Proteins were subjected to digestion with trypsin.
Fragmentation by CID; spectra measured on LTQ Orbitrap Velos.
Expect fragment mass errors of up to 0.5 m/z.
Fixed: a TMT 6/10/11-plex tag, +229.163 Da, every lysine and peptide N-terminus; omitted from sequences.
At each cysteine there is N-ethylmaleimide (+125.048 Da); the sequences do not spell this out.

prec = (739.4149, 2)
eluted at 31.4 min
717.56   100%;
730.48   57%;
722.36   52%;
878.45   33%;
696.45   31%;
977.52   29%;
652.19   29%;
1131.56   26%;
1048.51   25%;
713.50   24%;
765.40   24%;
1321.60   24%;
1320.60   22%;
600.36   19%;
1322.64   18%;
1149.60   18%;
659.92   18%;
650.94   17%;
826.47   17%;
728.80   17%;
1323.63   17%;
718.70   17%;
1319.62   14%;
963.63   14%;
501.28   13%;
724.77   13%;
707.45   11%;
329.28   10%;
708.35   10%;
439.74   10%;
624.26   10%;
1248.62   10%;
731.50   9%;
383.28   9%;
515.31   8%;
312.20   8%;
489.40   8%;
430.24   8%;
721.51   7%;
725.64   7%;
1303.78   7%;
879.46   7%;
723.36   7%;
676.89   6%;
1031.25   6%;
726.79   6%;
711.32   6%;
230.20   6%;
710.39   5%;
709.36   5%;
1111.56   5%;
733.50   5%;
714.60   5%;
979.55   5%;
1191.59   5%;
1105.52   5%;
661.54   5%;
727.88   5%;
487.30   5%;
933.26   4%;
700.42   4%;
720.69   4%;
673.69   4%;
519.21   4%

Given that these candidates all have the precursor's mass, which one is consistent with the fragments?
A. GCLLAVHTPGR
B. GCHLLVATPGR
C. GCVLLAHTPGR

Candidate B.

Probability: 99%
Labelled peaks: y3 329.28; y4 430.24; y5 501.28; y6 600.36; y7 713.50; y8 826.47; y9 963.63; y10 1191.59; b2 515.31; b3 652.19; b4 765.40; b5 878.45; b5++ 439.74; b6 977.52; b6++ 489.40; b7 1048.51; b8 1149.60; b10 1303.78; y3-NH3 312.20; y7-NH3 696.45; b8-H2O 1131.56; a2 487.30; a3 624.26; prec-H2O++ 730.48; y7 13C 714.60; b5 13C 879.46